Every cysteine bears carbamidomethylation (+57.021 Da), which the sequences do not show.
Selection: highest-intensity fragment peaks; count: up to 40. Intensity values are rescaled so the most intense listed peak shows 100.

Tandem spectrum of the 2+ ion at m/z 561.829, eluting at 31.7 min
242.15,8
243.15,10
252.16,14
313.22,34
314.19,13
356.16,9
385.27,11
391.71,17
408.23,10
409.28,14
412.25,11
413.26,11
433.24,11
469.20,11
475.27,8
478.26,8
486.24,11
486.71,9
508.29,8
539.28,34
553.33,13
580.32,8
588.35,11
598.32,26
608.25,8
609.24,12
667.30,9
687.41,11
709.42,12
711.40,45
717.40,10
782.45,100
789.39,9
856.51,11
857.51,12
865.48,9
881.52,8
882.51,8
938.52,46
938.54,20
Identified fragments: y6 at 598.32 | y7 at 711.40 | y8 at 782.45 | y9 at 881.52 | y10 at 938.54 | b3 at 242.15 | b5 at 412.25 | y6-H2O at 580.32 | parent-NH3++ at 553.33
Proposed peptide: ALGVALDPAAPK
Estimated confidence: 90%
PTMs: none; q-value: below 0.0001; Species: Brucella abortus; Order taken from the database: A1-L2, D7-K12

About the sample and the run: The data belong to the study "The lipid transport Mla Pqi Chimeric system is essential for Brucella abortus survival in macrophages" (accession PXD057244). In terms of species, the sample is from Brucella abortus. The sample: material: cell lysate; extract: Strep-tag affinity pull-down of MpcA (MagStrep XT beads). The proteins underwent trypsin digestion. Acquisition was done on timsTOF Pro.